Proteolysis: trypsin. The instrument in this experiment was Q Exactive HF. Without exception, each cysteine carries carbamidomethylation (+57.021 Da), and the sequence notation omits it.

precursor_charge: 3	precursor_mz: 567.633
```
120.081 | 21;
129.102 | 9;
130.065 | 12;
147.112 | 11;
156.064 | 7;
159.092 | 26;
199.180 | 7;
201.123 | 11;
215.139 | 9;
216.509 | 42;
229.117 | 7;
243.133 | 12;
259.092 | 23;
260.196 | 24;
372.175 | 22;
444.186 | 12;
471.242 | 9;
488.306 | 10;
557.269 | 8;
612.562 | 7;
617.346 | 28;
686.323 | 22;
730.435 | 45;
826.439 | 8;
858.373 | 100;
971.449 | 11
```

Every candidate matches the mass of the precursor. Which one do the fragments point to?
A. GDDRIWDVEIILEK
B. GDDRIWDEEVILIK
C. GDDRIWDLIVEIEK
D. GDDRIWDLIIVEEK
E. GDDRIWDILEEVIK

E, namely GDDRIWDILEEVIK.

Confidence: almost certain
Fragment ions:
129.10 y1-18
147.11 y1
159.09 imm(W)
201.12 int. DI-28
215.14 int. LE-28
229.12 int. DI
243.13 int. LE
259.09 int. EE
260.20 y2
372.18 b6^2+
444.19 b4
471.24 int. DILE
488.31 y4
557.27 b5
617.35 y5
730.44 y6
858.37 b7
971.45 b8